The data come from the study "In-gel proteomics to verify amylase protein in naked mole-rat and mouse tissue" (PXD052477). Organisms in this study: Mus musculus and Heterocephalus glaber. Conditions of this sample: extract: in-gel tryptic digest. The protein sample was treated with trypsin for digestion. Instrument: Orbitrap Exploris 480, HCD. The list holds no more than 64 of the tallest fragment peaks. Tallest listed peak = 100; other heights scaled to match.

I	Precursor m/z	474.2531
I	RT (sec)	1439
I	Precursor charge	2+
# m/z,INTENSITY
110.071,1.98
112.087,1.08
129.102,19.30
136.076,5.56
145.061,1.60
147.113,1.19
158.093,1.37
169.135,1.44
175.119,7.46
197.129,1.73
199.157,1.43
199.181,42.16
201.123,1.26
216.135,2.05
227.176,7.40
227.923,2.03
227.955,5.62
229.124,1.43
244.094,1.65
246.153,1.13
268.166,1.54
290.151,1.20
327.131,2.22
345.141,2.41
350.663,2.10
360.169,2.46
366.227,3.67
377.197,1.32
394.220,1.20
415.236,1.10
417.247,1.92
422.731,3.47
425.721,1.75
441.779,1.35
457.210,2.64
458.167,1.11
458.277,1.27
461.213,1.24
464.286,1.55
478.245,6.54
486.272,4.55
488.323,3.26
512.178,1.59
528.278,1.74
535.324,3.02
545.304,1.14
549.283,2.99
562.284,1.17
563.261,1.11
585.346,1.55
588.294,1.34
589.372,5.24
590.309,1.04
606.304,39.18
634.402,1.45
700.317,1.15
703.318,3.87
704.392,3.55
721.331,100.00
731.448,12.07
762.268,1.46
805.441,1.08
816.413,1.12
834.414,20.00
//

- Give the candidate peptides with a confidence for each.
  IIDGATMAR [99%]

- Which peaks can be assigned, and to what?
  imm. R-17 (112.087), y1-17 (158.093), y1 (175.119), a2 (199.181), b2 (227.176), internal DGA (244.094), y2 (246.153), internal DGAT (345.141), y3-17 (360.169), y3 (377.197), y4-17 (461.213), y4 (478.245), y5 (549.283), y6-18 (588.294), y6 (606.304), y7-18 (703.318), y7 (721.331), y8 (834.414)
Apparently also in the isolation window: SGTDTSLIR, charge 2, m/z 475.25; its peaks: b2 (145.061), y4 (488.323), y5 (589.372), y6 (704.392), y7 (805.441)